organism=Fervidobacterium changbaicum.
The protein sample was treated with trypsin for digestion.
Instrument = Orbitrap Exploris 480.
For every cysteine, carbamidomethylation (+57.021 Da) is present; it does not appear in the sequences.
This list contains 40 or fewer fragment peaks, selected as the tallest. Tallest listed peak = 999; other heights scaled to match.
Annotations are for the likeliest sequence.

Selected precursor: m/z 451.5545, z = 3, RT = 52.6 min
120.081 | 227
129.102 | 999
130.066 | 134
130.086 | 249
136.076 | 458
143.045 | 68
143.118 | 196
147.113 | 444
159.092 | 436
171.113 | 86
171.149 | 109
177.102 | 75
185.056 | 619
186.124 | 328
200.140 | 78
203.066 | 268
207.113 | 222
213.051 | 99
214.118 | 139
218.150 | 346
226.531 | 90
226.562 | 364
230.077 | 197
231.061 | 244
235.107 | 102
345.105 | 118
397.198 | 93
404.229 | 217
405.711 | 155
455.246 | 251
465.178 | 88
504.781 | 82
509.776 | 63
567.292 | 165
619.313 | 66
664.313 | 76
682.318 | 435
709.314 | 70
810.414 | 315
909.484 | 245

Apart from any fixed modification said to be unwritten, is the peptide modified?
Negative.

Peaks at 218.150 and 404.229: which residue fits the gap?
The gap amounts to 186.079; the matching residue is tryptophan (W) at residue mass 186.079.

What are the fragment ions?
129.102 y1-H2O; 130.086 y1-NH3; 136.076 immonium Y; 147.113 y1; 159.092 immonium W; 186.124 internal NV-CO; 200.140 y2-H2O; 203.066 a2; 213.051 b2-H2O; 214.118 internal NV; 218.150 y2; 230.077 internal DN; 231.061 b2; 345.105 b3; 397.198 y6-NH3²⁺; 404.229 y3; 405.711 y6²⁺; 455.246 y7²⁺; 465.178 internal DYW; 504.781 y8²⁺; 567.292 y4; 619.313 y10²⁺; 664.313 y5-H2O; 682.318 y5; 810.414 y6; 909.484 y7

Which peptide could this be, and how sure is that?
{"DDNVVKDYWAK": "99%"}